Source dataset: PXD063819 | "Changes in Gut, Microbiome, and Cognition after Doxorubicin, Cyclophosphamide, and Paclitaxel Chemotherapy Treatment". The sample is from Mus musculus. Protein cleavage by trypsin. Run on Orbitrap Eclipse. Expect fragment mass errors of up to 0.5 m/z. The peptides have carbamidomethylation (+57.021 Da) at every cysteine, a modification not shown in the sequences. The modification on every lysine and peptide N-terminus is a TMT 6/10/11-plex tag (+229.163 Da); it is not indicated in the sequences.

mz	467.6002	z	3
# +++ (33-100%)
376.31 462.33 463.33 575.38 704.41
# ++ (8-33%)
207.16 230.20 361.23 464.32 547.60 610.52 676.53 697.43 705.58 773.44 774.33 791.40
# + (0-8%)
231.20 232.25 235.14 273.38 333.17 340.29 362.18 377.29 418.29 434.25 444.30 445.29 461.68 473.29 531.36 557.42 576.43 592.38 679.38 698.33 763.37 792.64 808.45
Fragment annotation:
a1: 333.17
b1: 361.23
b1 iso1: 362.18
y1: 376.31
y1 iso1: 377.29
a2: 434.25
b2-H2O: 444.30
b2: 462.33
y2: 463.33
y2 iso1: 464.32
b3-H2O: 557.42
b3: 575.38
b3 iso1: 576.43
y3-H2O: 592.38
y3: 610.52
y4-H2O: 679.38
y4: 697.43
y4 iso1: 698.33
b4: 704.41
b4 iso1: 705.58
b5-H2O: 773.44
b5-H2O iso1: 774.33
b5: 791.40
Likeliest peptide: MTLESFSK
Confidence: very strong
Other candidates: none
PTMs: only the fixed ones; Theoretical neutral mass: 1399.7787 Da; Matched intensity: 80%; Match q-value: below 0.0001; Protein match: Glutathione S-transferase omega-1 (Gsto1, O09131); Location: 115-122; Taxon: Mus musculus; Order not shown by the fragments: none